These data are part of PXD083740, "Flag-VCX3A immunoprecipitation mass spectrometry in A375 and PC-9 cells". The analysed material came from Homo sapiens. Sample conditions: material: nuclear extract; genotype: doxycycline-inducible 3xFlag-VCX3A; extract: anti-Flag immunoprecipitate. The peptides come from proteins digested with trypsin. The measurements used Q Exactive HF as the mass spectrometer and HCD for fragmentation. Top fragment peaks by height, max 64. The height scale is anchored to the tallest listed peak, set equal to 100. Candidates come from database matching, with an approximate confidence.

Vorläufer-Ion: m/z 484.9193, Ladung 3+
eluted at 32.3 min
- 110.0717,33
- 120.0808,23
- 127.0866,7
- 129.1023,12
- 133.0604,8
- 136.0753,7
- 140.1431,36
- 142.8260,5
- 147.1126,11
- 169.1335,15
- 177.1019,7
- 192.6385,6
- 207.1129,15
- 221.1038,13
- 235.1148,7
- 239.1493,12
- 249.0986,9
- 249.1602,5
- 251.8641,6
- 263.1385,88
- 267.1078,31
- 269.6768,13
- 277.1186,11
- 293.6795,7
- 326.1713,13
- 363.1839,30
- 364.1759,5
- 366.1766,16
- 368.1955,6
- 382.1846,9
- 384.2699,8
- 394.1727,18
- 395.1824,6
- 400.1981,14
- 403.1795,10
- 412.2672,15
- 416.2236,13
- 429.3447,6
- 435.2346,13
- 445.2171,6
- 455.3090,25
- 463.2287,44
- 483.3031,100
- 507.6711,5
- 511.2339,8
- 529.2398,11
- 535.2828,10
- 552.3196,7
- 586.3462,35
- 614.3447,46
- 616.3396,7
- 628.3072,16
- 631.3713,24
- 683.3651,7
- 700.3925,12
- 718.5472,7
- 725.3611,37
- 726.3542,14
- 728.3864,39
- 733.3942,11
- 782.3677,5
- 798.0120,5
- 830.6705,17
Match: VRGVAMNPVEHPF (prob. 99%)
Elemental formula: C65H101N19O17S
Calculated mass: 1451.7344 Da
Mass error: +1.2 ppm
Matched intensity: 63%
Cleavages seen: 8 of 12
Taxon: Homo sapiens
Precursor neutral mass: 1451.736 Da
Specificity: one end was not made by the enzyme
Stretches of unproven order: V1-V4, P12-F13
Identified fragments:
- 110.0717,33 "Imm-H"
- 120.0808,23 "b2-NH3^2+"
- 127.0866,7 "?"
- 129.1023,12 "?"
- 133.0604,8 "?"
- 136.0753,7 "?"
- 140.1431,36 "?"
- 142.8260,5 "?"
- 147.1126,11 "?"
- 169.1335,15 "?"
- 177.1019,7 "?"
- 192.6385,6 "?"
- 207.1129,15 "?"
- 221.1038,13 "?"
- 235.1148,7 "?"
- 239.1493,12 "b2-NH3"
- 249.0986,9 "internal EH-H2O"
- 249.1602,5 "?"
- 251.8641,6 "?"
- 263.1385,88 "y2"
- 267.1078,31 "internal EH"
- 269.6768,13 "?"
- 277.1186,11 "?"
- 293.6795,7 "?"
- 326.1713,13 "internal PVE"
- 363.1839,30 "y6^2+"
- 364.1759,5 "?"
- 366.1766,16 "internal VEH"
- 368.1955,6 "?"
- 382.1846,9 "y3-H2O"
- 384.2699,8 "a4"
- 394.1727,18 "?"
- 395.1824,6 "?"
- 400.1981,14 "y3"
- 403.1795,10 "?"
- 412.2672,15 "b4"
- 416.2236,13 "?"
- 429.3447,6 "?"
- 435.2346,13 "?"
- 445.2171,6 "?"
- 455.3090,25 "a5"
- 463.2287,44 "internal PVEH"
- 483.3031,100 "b5"
- 507.6711,5 "?"
- 511.2339,8 "y4-H2O"
- 529.2398,11 "y4"
- 535.2828,10 "?"
- 552.3196,7 "?"
- 586.3462,35 "a6"
- 614.3447,46 "b6"
- 616.3396,7 "?"
- 628.3072,16 "y5"
- 631.3713,24 "?"
- 683.3651,7 "?"
- 700.3925,12 "a7"
- 718.5472,7 "?"
- 725.3611,37 "y6"
- 726.3542,14 "?"
- 728.3864,39 "b7"
- 733.3942,11 "?"
- 782.3677,5 "?"
- 798.0120,5 "?"
- 830.6705,17 "?"